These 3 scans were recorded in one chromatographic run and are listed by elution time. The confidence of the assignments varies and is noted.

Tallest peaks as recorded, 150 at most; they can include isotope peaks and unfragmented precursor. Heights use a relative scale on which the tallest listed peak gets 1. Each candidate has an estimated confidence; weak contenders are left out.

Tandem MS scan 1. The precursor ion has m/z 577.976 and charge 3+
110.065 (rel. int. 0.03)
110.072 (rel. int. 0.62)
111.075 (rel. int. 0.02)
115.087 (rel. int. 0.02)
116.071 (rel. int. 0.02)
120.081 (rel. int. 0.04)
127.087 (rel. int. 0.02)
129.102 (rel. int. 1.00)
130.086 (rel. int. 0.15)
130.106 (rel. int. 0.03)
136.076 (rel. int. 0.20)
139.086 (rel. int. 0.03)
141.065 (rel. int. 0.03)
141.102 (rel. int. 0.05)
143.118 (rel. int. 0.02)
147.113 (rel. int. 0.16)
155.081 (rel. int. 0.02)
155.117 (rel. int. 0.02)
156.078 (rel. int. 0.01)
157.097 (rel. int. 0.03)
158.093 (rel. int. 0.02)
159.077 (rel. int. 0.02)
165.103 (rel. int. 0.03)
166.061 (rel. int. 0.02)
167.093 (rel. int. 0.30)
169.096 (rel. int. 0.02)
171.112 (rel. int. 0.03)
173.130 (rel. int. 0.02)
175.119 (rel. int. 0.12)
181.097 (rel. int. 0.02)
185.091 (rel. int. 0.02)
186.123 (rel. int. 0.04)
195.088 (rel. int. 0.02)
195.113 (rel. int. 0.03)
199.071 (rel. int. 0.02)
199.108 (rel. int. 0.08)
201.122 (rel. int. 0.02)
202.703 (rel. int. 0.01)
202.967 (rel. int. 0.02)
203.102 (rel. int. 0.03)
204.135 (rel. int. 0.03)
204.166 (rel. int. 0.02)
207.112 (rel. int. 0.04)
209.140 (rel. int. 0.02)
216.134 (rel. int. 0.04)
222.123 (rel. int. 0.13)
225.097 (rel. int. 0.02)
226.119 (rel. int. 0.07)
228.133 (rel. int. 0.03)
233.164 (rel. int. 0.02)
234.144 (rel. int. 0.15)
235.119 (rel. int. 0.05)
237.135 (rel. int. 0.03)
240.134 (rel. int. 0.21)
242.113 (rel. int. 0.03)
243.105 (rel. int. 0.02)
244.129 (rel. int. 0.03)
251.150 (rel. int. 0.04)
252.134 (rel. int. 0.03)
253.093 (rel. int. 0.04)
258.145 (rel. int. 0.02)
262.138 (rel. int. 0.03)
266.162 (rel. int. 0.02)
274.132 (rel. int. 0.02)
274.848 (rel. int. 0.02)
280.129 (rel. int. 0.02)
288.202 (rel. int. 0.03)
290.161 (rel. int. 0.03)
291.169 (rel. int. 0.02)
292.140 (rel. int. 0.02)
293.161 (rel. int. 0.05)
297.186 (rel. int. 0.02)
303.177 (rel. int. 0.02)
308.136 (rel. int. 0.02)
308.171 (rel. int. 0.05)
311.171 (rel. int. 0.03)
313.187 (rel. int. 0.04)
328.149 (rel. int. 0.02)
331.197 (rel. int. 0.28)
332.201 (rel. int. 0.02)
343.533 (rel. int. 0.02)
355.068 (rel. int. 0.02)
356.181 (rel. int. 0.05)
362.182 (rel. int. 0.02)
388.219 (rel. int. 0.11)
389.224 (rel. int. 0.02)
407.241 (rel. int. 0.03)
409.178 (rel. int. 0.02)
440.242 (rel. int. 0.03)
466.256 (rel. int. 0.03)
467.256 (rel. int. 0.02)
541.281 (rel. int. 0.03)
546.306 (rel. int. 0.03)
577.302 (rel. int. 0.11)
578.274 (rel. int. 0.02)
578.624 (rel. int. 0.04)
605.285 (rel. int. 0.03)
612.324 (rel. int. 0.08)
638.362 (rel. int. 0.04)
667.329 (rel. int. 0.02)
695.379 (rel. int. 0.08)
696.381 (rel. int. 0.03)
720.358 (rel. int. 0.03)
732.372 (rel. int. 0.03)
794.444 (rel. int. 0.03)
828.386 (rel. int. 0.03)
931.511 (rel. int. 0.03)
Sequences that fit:
* EKANGTTVHVGIH(+57.02)PSK 70%
Peak assignments: 129.102 y1-H2O, 110.072 immonium H, 331.197 y3, 240.134 b2-H2O, 147.113 y1, 130.086 y1-NH3, 234.144 y2, 695.379 y6, 638.362 y5, 313.187 y3-H2O, 216.134 y2-H2O, 931.511 y8, 466.256 y8(2+), 696.381 y6 isotope, 157.097 y3-H2O(2+), 407.241 int HVGI, 794.444 y7, 242.113 b5-NH3(2+), 311.171 b3-H2O, 130.106 y1-H2O isotope, 332.201 y3 isotope, 111.075 immonium H isotope, 258.145 b2

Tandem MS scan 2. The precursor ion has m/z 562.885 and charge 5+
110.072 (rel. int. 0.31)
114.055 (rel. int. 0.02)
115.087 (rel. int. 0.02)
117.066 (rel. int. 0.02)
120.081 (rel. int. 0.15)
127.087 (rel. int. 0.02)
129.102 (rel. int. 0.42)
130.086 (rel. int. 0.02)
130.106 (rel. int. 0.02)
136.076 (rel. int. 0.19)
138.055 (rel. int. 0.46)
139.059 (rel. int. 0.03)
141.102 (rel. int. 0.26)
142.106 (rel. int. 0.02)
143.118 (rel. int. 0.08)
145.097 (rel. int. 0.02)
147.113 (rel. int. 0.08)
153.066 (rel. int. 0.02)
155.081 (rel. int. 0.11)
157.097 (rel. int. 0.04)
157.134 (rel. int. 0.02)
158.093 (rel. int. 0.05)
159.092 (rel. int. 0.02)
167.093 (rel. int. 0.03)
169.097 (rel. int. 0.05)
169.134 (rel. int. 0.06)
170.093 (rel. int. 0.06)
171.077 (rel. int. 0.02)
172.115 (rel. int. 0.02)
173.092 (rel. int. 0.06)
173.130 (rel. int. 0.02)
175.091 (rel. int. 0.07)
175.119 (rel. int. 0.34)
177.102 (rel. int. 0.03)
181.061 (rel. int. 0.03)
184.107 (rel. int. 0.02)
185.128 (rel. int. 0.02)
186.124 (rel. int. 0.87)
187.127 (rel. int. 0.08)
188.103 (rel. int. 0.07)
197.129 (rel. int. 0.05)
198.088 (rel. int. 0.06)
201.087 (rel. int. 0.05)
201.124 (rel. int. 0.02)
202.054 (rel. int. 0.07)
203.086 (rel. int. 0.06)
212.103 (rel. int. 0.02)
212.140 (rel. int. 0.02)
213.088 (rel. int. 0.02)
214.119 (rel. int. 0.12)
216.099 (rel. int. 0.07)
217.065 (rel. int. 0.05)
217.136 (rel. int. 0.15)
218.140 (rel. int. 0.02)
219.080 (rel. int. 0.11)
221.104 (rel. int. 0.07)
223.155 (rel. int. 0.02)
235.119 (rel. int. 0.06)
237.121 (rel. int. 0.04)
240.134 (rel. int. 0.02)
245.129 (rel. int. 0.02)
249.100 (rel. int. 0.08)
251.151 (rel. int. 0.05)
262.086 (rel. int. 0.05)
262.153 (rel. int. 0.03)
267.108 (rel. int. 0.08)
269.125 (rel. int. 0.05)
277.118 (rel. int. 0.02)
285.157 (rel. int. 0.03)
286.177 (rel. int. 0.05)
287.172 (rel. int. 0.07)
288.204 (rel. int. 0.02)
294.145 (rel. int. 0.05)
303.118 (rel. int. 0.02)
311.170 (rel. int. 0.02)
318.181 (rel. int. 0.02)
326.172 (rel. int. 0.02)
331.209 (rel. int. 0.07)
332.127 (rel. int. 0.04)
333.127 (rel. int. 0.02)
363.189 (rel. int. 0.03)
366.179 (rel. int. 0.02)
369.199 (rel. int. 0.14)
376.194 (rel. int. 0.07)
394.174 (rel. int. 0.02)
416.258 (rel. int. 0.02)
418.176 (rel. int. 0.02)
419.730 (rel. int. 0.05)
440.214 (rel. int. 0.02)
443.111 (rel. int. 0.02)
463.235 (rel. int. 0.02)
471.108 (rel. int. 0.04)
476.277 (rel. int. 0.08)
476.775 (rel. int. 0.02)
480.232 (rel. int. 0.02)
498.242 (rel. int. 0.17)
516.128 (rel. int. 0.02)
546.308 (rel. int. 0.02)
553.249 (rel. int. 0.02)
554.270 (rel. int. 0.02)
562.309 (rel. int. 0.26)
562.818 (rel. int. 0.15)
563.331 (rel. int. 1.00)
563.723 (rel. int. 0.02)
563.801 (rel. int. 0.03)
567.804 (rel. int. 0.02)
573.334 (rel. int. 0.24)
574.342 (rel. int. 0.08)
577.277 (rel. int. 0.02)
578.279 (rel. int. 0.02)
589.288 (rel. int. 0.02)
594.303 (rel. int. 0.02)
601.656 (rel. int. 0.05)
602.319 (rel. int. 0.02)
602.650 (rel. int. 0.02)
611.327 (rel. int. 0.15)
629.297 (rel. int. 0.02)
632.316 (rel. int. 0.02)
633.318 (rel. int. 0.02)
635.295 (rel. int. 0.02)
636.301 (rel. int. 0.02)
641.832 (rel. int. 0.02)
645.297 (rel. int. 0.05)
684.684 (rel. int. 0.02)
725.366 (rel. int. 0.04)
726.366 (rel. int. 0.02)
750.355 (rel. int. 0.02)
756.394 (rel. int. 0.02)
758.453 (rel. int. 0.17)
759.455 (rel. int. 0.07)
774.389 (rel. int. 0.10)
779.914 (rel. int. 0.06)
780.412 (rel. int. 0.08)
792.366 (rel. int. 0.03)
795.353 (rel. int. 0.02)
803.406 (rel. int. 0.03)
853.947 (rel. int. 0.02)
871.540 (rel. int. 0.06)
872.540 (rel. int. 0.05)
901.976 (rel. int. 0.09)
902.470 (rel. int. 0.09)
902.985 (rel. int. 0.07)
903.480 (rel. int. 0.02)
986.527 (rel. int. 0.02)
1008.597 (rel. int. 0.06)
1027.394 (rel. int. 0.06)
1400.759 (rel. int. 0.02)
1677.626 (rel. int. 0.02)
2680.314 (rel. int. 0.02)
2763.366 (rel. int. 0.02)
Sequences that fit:
* (+57.02)-GVAM(+15.99)NPVEHPFGGGNHQHIGKPSTIR 30%
Peak assignments: 186.124 a2, 175.119 y1, 110.072 immonium H, 573.334 y5, 758.453 y7, 120.081 immonium F, 214.119 b2, 901.976 y17(2+), 902.470 y17(2+) isotope, 574.342 y5 isotope, 187.127 a2 isotope, 780.412 y15(2+) isotope, 287.172 y5(2+), 759.455 y7 isotope, 779.914 y15(2+), 871.540 y8, 1008.597 y9, 601.656 y17(3+), 158.093 y1-NH3, 872.540 y8 isotope, 285.157 b3, 366.179 int VEH, 311.170 int NPV, 326.172 int PVE, 440.214 int NPVE, 288.204 y2

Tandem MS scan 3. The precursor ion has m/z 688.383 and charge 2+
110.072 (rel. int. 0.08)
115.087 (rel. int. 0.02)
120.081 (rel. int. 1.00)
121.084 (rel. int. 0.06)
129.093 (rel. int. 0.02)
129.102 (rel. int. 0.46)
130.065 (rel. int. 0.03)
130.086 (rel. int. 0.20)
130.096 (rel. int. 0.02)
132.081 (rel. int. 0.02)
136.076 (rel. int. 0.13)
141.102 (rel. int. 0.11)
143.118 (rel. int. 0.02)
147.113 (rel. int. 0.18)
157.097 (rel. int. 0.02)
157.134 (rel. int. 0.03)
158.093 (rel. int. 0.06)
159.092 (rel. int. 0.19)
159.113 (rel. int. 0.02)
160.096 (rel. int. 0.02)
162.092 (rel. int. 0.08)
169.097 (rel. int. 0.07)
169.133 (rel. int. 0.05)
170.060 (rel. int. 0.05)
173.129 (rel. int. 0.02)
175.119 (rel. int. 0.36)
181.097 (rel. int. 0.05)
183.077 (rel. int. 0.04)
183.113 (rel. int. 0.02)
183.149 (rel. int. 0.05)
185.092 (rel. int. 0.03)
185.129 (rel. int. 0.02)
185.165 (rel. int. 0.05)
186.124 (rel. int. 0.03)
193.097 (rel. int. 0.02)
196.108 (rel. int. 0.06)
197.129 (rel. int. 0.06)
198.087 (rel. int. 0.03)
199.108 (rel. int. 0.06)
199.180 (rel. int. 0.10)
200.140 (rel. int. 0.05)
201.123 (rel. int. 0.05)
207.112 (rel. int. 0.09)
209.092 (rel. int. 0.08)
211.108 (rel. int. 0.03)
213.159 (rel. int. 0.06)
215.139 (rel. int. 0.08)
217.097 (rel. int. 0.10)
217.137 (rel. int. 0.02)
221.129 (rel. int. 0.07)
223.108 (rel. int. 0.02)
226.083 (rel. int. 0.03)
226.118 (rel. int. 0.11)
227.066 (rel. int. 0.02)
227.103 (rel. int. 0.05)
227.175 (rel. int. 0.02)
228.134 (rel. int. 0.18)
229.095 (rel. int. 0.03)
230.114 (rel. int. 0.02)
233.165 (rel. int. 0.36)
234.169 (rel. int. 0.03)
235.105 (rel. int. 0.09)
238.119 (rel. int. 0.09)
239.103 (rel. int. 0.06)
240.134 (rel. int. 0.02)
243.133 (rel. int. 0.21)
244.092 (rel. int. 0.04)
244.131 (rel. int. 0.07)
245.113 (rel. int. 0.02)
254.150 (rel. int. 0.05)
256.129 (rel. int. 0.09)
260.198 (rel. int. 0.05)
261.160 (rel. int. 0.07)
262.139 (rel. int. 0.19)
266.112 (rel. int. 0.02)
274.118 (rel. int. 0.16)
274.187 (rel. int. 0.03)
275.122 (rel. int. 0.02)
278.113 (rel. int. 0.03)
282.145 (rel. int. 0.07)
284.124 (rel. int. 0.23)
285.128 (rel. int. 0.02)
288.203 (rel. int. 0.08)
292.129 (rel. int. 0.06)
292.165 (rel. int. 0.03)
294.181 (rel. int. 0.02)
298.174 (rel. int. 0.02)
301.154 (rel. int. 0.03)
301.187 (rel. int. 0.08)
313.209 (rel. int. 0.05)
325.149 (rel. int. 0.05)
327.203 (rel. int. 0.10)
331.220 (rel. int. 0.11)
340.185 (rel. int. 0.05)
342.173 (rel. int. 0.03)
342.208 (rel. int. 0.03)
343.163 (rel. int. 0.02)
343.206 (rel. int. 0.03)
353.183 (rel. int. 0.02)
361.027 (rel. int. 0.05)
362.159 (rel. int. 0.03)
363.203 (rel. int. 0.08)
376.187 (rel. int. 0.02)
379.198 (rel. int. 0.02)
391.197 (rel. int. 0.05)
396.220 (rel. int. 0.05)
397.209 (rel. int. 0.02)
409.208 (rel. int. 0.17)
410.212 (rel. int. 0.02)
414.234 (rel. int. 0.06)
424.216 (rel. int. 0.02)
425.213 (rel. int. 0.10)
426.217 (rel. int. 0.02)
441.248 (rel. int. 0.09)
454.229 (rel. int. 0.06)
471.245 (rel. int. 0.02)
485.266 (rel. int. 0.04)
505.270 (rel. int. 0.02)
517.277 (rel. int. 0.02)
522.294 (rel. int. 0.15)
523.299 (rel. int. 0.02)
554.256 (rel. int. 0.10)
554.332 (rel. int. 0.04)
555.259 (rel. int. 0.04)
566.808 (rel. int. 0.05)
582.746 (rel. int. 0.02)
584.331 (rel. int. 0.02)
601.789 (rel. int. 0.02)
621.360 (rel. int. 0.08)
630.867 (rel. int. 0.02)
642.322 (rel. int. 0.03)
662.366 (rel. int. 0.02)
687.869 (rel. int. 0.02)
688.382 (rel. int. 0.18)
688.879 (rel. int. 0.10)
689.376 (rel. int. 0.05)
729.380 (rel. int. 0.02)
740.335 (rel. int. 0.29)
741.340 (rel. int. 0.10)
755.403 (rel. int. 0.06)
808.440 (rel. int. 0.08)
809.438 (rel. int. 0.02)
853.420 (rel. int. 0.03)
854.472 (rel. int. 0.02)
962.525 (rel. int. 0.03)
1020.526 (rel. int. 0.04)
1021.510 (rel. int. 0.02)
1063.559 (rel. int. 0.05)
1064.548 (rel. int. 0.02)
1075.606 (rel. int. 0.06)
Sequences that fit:
* (+57.02)-DKLNNLVLFDK 40%
* DK(+57.02)LNNLVLFDK 20%
* D(+57.02)KLNNLVLFDK 10%
Positional isomers that this scan does not fully resolve.
Peak assignments (top candidate): 120.081 immonium F, 129.102 y1-H2O, 284.124 b2-NH3, 130.086 y1-NH3, 262.139 y2, 147.113 y1, 688.382 precursor(2+), 409.208 y3, 522.294 y4, 688.879 precursor(2+) isotope, 327.203 int NLV, 441.248 int NNLV, 621.360 y5, 244.131 y2-H2O, 121.084 immonium F isotope, 1075.606 y9, 414.234 b3, 755.403 b6, 689.376 precursor(2+) 2nd isotope, 396.220 b3-H2O, 391.197 y3-H2O, 301.154 b2, 962.525 y8, 642.322 b5, 397.209 b3-NH3, 285.128 b2-NH3 isotope, 410.212 y3 isotope, 505.270 y4-NH3, 854.472 b7, 523.299 y4 isotope, 245.113 y2-NH3, 376.187 int LFD

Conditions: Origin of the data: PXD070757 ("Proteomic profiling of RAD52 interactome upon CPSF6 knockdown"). Species sampled: Homo sapiens. The sample: strain: HEK293T; material: cells; treatment: RAD52-FLAG bait; extract: anti-FLAG immunoprecipitation. Digestion protease: trypsin. Setup: Q Exactive, HCD.